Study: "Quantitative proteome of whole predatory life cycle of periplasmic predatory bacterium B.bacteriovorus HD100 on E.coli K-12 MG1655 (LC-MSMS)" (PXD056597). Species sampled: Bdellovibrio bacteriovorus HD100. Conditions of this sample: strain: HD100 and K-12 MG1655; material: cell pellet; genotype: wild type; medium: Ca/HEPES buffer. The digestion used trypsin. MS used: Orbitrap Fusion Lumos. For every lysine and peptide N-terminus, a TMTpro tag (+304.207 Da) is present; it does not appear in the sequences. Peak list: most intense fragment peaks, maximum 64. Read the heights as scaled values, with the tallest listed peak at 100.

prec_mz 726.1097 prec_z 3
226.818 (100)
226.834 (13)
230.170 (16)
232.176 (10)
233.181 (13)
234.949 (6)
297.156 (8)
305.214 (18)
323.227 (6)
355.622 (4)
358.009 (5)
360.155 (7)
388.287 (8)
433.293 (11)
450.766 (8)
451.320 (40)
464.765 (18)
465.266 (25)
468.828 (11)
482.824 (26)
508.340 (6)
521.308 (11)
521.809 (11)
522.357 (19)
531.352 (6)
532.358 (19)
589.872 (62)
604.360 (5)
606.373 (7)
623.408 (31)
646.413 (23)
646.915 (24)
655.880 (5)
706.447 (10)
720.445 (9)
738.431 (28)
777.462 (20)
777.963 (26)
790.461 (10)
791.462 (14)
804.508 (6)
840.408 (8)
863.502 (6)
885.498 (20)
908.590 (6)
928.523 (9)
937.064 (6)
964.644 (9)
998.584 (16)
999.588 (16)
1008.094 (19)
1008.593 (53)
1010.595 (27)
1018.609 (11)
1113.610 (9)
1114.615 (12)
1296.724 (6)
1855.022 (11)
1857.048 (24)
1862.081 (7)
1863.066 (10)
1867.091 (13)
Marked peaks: y1+ +K (451.320), y2+ +A (522.357), y3+ +T (623.408), y4+ +D (738.431), y5+ +F (885.498), y6+ +L (998.584), y7+ +D (1113.610), b2++ +QK (433.293), b3+ +V (964.644), b3++ (482.824), b4++ +V (532.358), b5++ +D (589.872), b6++ +L (646.413), b8++ +FD (777.462), b10++ +TA (863.502), y3-NH3+ (606.373), intact tag (305.214), b6++ 13C (646.915), b8++ 13C (777.963), y6+ 13C (999.588), y7+ 13C (1114.615)
Hits:
  QKVVDLFDTAK (prob. 0.99)
Modifications: only the fixed ones
Calculated mass: 2175.3085 Da
Error: -0.6 ppm
Intensity explained: 44%
Bond coverage: 9 of 10
Source protein: Putative glycosyltransferase (capM1, Q6MPX6)
Position in protein: 387-397
Taxon: Bdellovibrio bacteriovorus
Neutral mass: 2175.307 Da